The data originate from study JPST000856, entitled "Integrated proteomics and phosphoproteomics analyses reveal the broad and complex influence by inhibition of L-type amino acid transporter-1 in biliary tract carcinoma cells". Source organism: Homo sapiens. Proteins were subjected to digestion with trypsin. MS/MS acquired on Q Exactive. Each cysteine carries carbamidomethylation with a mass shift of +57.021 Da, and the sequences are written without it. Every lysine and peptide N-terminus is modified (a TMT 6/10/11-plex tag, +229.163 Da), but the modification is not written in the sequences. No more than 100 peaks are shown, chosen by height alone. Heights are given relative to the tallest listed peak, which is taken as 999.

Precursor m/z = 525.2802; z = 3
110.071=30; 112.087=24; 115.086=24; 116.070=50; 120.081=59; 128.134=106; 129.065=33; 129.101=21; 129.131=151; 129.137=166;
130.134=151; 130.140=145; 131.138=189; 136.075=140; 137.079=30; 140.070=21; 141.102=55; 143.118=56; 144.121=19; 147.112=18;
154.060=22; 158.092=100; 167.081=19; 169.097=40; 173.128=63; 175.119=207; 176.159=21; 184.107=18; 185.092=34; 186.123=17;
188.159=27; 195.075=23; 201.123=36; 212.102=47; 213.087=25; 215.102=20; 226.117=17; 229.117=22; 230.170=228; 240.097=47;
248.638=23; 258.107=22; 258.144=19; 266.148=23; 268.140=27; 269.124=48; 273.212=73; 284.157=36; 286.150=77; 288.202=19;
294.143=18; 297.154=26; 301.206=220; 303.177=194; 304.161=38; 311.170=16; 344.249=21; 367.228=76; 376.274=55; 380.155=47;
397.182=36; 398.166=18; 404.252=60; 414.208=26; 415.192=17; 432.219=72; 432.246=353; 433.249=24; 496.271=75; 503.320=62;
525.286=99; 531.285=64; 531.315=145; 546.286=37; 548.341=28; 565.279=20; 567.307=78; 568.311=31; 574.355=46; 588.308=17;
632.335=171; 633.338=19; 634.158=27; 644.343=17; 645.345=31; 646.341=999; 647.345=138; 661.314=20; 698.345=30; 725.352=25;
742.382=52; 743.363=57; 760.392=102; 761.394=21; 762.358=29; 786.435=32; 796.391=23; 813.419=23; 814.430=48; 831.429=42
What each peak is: 175.119 -> y1 +R; 303.177 -> y2 +Q; 432.219 -> y3 +E; 531.285 -> y4 +V; 266.148 -> y4^2+; 632.335 -> y5 +T; 760.392 -> y6 +Q; 831.429 -> y7 +A; 301.206 -> b1 +A; 432.246 -> b2 +M; 531.315 -> b3 +V; 646.341 -> b4 +D; 814.430 -> b6 +PA; 158.092 -> y1-NH3; 286.150 -> y2-NH3; 414.208 -> y3-H2O; 415.192 -> y3-NH3; 742.382 -> y6-H2O; 743.363 -> y6-NH3; 813.419 -> y7-H2O; 273.212 -> a1; 404.252 -> a2; 503.320 -> a3; 786.435 -> a6; 141.102 -> int. PA-CO; 169.097 -> int. PA; 173.128 -> int. TV-CO; 185.092 -> int. DP-CO; 201.123 -> int. TV; 213.087 -> int. DP; 215.102 -> int. VD; 229.117 -> int. VE; 240.097 -> int. EQ-H2O; 258.107 -> int. EQ; 297.154 -> int. PAQ; 112.087 -> R-NH3 immonium; 230.170 -> cleaved tag; 128.134 -> reporter ion; 129.131 -> reporter ion; 129.137 -> reporter ion; 130.134 -> reporter ion; 130.140 -> reporter ion; 131.138 -> reporter ion; 433.249 -> b2 M+1; 633.338 -> y5 M+1; 647.345 -> b4 M+1; 761.394 -> y6 M+1
Best match: AMVDPAQTVEQR (prob. 0.99)
PTMs: only the fixed ones | Molecular formula: C63[13C]4H113N18[15N]O22S | Monoisotopic mass: 1572.8133 Da | Mass error: +3.5 ppm | Matched intensity: 73% | Bond coverage: 11 of 11 | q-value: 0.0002 | Residues whose order the peaks leave open: none
Probable second peptide in the scan: HEAMITDLEER (3+, m/z 524.93): 304.161 -> y2; 496.271 -> b2; 546.286 -> y4; 567.307 -> b3; 661.314 -> y5; 698.345 -> b4; 762.358 -> y6